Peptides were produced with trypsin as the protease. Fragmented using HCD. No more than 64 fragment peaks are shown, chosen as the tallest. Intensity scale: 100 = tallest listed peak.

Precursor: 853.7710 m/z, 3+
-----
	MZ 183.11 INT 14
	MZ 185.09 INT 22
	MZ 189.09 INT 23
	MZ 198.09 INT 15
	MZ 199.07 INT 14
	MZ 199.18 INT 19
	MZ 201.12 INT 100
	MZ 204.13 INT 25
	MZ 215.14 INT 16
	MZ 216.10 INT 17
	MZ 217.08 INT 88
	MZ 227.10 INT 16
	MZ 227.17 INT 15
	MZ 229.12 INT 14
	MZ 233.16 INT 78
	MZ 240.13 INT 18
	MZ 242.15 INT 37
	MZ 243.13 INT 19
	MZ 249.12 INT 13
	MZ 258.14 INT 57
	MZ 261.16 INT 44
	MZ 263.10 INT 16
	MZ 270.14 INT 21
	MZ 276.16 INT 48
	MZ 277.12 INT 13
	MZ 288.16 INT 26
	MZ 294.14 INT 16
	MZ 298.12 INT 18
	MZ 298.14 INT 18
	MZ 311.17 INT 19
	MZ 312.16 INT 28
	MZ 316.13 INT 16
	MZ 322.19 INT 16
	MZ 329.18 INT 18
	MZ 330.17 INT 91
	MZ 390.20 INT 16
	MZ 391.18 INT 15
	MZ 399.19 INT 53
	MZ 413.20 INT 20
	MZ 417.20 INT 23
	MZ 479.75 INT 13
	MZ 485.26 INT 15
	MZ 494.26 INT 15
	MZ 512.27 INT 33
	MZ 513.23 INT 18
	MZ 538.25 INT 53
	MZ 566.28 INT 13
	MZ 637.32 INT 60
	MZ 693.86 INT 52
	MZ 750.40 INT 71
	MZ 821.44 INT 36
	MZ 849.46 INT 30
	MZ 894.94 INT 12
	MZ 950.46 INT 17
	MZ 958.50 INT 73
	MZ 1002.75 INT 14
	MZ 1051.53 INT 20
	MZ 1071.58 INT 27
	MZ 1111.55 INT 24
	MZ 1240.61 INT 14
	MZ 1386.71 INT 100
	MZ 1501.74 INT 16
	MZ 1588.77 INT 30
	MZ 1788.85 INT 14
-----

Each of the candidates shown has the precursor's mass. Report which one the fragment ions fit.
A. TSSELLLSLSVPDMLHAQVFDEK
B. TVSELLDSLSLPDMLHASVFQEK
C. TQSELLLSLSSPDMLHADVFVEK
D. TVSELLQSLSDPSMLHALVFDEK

The answer is D, TVSELLQSLSDPSMLHALVFDEK. b and y ions with a match: 5 for A, 6 for B, 1 for C and 17 for D.

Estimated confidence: 99%
Fragment annotation: b_2-H2O (183.11), int. PS (185.09), int. SE-CO (189.09), int. QS-H2O (198.09), int. SE-H2O (199.07), int. LL-CO (199.18), b_2 (201.12), int. EL-CO (215.14), int. QS (216.10), int. SE (217.08), int. LL (227.17), int. LQ (242.15), int. EL (243.13), y_2-H2O (258.14), int. FD (263.10), b_3-H2O (270.14), y_2 (276.16), b_3 (288.16), int. PSM-H2O (298.12), int. LQS-H2O (311.17), int. SEL-H2O (312.16), int. PSM (316.13), int. LHA (322.19), int. LQS (329.18), int. SEL (330.17), y_3 (391.18), b_4-H2O (399.19), int. LSDP (413.20), b_4 (417.20), y_8²⁺ (479.75), b_5-H2O (512.27), y_4 (538.25), int. PSMLH (566.28), y_5 (637.32), y_12²⁺ (693.86), y_6 (750.40), y_7 (821.44), y_16²⁺ (894.94), y_17-NH3²⁺ (950.46), y_8 (958.50), y_9 (1071.58), y_12 (1386.71), y_13 (1501.74), y_14 (1588.77)